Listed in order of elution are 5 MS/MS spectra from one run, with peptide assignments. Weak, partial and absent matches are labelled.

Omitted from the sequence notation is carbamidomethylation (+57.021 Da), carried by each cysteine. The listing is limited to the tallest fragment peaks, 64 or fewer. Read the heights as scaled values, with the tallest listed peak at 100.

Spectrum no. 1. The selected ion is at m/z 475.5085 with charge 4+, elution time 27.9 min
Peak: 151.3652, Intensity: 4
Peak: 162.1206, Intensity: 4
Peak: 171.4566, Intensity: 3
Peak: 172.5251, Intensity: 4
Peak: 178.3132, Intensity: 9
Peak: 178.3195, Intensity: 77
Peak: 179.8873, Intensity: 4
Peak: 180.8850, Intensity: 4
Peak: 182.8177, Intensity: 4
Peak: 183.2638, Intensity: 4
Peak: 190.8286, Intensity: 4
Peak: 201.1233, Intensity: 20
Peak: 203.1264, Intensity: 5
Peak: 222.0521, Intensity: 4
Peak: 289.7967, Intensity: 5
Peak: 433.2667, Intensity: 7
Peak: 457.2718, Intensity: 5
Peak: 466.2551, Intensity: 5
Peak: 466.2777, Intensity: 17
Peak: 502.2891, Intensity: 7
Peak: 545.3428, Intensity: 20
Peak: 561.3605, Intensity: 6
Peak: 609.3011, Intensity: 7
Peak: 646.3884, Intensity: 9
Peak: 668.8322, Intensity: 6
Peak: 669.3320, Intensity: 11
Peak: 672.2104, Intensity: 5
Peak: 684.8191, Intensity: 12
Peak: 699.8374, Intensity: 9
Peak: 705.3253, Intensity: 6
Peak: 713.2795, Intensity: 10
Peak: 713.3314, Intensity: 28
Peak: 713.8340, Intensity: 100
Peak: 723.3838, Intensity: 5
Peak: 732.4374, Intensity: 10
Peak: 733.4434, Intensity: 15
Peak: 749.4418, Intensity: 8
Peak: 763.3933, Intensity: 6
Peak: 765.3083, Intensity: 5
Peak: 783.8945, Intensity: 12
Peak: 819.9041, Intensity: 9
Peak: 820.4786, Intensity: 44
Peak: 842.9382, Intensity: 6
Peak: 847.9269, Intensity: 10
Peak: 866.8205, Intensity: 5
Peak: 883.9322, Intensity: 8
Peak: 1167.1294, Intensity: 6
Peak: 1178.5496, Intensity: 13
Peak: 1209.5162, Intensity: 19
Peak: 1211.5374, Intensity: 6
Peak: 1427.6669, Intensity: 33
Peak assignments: none made
Match: none found

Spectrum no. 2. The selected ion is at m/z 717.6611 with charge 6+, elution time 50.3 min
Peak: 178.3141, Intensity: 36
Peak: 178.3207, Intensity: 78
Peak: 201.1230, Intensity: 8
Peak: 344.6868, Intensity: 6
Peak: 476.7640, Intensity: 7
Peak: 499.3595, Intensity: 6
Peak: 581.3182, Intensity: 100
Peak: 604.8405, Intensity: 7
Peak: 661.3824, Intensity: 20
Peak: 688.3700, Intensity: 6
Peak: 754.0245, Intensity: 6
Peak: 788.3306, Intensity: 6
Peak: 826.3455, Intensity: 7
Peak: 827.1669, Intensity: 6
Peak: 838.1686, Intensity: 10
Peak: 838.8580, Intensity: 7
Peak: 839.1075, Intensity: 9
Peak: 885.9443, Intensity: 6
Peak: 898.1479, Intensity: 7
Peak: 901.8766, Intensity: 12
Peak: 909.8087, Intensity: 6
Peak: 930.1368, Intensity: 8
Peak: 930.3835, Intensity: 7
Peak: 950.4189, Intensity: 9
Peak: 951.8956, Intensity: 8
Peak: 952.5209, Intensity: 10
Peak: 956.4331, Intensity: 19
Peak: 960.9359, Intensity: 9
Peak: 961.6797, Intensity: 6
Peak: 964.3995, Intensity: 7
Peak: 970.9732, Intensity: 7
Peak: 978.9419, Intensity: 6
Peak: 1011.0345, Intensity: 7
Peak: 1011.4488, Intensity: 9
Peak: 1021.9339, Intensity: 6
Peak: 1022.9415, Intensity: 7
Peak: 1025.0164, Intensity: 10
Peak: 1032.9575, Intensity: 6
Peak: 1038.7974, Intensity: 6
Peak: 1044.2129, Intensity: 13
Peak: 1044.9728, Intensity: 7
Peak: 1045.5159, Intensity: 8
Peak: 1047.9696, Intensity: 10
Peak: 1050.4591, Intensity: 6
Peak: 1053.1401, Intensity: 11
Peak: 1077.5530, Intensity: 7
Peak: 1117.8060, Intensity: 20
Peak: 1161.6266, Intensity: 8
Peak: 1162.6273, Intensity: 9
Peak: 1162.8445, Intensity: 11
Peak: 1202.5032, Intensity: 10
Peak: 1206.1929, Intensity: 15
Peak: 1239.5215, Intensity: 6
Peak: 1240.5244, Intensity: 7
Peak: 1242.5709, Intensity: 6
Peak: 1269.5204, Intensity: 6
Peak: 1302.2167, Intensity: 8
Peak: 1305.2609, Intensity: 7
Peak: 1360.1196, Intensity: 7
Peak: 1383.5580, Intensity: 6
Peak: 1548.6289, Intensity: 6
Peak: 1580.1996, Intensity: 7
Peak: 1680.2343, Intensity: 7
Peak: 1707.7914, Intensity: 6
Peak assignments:
ion	m/z
z17++	1021.9339
z33+++	1239.5215
c5+	499.3595
c9+	952.5209
c9++	476.7640
c12++	604.8405
c13++	661.3824
c19++	970.9732
c22+++	754.0245
c32+++	1162.8445
z6+H+	688.3700
Match: VAVIVSNDHAGKLCGACGNFDGDQTNDWHDSQEKPAMEK 0.60

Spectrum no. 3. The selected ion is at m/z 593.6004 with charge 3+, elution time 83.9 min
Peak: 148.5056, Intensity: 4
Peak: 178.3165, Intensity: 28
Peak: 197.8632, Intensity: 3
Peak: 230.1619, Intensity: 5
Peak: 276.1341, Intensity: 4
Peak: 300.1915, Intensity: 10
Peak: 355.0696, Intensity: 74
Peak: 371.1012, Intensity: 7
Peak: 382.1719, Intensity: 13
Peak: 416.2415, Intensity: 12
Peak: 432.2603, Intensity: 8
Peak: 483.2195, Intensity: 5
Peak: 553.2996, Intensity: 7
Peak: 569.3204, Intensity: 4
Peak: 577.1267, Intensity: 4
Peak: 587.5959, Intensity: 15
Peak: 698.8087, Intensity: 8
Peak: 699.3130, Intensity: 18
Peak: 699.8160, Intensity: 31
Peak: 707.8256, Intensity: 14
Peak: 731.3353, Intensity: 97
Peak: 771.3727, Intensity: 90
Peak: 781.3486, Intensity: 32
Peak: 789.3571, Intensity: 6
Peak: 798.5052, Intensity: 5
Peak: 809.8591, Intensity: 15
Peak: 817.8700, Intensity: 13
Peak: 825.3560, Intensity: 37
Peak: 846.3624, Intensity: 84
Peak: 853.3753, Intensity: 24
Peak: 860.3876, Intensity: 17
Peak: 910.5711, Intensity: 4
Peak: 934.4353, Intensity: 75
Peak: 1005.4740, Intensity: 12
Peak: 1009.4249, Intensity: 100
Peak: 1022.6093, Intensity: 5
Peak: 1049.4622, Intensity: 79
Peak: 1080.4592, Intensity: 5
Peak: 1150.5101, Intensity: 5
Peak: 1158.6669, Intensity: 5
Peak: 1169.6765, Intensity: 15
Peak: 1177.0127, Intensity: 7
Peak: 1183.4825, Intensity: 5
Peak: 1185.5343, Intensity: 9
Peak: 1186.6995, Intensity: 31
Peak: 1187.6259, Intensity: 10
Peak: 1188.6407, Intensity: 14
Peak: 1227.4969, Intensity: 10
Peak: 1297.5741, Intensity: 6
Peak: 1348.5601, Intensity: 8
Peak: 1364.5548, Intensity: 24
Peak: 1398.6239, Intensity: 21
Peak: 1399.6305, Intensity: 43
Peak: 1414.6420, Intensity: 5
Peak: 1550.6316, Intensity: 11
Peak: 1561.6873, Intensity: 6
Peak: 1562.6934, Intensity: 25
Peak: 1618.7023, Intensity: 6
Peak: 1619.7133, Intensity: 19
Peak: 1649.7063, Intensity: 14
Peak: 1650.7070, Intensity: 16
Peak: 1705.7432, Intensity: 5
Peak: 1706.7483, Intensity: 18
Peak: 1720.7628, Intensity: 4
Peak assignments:
ion	m/z
y3+	432.2603
y4+	569.3204
y11+	1414.6420
y11++	707.8256
y12++	789.3571
y13++	817.8700
z2+	230.1619
z3+	416.2415
z4+	553.2996
z6+	771.3727
z7+	934.4353
z8+	1049.4622
z9+	1150.5101
z10+	1297.5741
z11+	1398.6239
z11++	699.8160
z12+	1561.6873
z12++	781.3486
z13+	1618.7023
z13++	809.8591
z14+	1705.7432
z14++	853.3753
c4+	382.1719
c5+	483.2195
c7+	731.3353
c8+	846.3624
c9+	1009.4249
c10+	1080.4592
c11+	1227.4969
c12+	1364.5548
c13+	1550.6316
c14+	1649.7063
c14++	825.3560
y11-NH3++	699.3130
z11+H+	1399.6305
z12+H+	1562.6934
z13+H+	1619.7133
z14+H+	1706.7483
precursor-H2O+++	587.5959
c14+ iso1	1650.7070
Match: GSGYTFTDYAM[+15.9949]HWVK 0.99
Chemical formula: C82H111N19O24S | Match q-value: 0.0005

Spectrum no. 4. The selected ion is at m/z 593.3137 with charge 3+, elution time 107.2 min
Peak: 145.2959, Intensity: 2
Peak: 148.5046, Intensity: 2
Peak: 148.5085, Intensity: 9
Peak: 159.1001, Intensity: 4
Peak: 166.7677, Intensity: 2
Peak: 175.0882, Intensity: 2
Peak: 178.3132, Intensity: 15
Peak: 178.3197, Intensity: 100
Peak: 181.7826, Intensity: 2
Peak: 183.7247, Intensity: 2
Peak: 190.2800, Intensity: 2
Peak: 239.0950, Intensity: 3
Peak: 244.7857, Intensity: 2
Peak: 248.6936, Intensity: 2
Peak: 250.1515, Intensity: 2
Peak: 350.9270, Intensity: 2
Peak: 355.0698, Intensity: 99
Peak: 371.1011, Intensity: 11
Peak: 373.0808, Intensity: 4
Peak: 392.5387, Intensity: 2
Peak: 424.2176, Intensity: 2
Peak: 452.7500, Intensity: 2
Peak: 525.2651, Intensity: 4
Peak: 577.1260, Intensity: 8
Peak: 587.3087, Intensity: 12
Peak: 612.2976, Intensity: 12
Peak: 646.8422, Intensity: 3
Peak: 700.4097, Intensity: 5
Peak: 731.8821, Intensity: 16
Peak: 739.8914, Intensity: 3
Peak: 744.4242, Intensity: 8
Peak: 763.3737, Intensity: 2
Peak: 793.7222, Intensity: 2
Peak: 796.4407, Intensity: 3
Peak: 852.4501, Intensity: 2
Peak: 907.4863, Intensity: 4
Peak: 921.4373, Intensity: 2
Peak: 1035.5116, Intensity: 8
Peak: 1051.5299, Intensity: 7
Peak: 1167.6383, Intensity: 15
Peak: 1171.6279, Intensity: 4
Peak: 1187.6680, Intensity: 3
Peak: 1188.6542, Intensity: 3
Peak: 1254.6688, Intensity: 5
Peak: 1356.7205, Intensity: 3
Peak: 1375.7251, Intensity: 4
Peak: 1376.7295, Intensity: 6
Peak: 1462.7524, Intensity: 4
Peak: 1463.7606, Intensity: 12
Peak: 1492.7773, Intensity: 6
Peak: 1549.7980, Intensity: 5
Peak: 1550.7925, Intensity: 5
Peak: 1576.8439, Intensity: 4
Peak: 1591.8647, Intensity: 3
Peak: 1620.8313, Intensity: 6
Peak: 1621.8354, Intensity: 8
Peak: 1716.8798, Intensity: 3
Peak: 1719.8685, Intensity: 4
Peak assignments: none made
Match: no peptide assigned

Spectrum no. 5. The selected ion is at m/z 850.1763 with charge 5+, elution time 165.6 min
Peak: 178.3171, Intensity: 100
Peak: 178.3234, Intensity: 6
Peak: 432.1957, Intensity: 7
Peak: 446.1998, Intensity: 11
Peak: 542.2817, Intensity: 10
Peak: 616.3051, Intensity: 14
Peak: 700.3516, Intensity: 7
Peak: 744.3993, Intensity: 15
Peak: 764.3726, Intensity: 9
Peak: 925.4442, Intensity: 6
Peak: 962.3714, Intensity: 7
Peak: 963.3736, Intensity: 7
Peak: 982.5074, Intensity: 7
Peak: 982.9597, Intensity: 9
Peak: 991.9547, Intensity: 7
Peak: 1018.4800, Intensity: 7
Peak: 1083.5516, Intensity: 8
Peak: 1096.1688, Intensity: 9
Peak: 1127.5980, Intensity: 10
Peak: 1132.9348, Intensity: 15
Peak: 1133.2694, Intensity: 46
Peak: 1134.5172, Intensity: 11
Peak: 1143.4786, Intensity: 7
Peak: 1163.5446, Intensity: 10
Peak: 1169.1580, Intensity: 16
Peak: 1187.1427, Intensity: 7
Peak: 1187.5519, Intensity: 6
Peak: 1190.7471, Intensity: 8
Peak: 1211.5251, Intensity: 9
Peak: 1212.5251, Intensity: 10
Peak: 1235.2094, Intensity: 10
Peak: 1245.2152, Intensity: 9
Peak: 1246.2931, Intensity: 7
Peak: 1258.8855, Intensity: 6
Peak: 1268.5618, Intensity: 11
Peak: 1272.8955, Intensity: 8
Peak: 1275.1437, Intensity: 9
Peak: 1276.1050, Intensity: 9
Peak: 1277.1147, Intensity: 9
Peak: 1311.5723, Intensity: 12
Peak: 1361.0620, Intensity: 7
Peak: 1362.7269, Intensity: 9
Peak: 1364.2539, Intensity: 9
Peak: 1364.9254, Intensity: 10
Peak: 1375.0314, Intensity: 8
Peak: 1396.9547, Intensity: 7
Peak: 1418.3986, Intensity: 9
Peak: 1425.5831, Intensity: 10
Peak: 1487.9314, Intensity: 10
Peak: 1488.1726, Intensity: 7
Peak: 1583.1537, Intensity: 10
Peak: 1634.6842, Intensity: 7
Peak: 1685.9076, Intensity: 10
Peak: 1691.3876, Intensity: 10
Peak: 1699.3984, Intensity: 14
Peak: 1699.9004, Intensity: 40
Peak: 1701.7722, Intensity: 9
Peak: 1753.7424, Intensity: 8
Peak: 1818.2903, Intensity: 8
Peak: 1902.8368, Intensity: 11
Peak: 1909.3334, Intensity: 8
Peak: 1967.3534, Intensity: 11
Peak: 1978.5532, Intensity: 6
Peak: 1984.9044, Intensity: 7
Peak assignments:
ion	m/z
y35++	1909.3334
z4+	432.1957
z21++	1143.4786
z25++	1361.0620
z26++	1425.5831
c14++	764.3726
c35+++	1272.8955
b11-H2O+	1163.5446
Match: EENGAVKTHTNISESHPNATFSAVGEASICEDDDWSGER 0.60

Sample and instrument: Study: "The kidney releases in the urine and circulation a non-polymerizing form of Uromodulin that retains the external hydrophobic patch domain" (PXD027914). The sample originates from Homo sapiens. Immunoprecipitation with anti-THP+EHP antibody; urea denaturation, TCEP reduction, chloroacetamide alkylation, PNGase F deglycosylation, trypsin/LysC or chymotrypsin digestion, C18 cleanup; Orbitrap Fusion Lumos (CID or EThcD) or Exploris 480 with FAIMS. Sample conditions: method: Orbitrap Fusion Lumos, trypsin digest, EThcD. Enzyme: trypsin. Fragmented by EThcD.